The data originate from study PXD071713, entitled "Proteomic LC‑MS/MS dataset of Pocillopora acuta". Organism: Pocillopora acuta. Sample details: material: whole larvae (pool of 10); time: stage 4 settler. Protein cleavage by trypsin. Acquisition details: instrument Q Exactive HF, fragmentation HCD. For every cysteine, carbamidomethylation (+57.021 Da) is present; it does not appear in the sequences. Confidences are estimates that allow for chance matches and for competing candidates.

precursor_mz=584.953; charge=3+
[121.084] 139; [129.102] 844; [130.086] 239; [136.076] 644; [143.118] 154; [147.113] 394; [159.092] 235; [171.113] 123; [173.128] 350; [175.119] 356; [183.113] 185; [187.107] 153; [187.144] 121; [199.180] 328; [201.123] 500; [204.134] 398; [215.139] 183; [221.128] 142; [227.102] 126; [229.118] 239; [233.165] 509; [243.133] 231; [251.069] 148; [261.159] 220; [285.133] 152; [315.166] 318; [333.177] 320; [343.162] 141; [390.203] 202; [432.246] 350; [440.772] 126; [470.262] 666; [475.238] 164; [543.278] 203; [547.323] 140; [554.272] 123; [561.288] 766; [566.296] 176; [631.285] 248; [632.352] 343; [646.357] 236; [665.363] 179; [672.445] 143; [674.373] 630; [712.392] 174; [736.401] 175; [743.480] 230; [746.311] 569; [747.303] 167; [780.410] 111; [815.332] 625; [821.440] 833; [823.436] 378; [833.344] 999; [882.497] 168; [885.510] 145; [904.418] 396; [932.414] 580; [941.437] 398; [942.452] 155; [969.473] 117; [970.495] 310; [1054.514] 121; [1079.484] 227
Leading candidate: MREVDDSVFIEVEGK (0.99)
Modified residues: none
Elemental formula: C75H121N19O27S
Calculated monoisotopic mass: 1751.8400 Da
Matched intensity: 57%
Cleavages seen: 10 of 14
Neutral mass: 1751.837 Da
Residues whose order the peaks leave open: M1-D5
Interpreted peaks: 833.34 b7, 129.10 y1-H2O, 821.44 y7, 561.29 y5, 674.37 y6, 815.33 b7-H2O, 932.41 b8, 746.31 b6, 233.17 FI-CO internal, 201.12 EV-CO internal, 204.13 y2, 904.42 a8, 147.11 y1, 432.25 y4, 333.18 y3, 315.17 y3-H2O, 631.29 b5, 130.09 y1-NH3, 229.12 EV internal, 243.13 IE internal, 1079.48 b9, 261.16 FI internal, 543.28 y5-H2O, 390.20 FIE internal, 215.14 IE-CO internal, 187.11 y2-NH3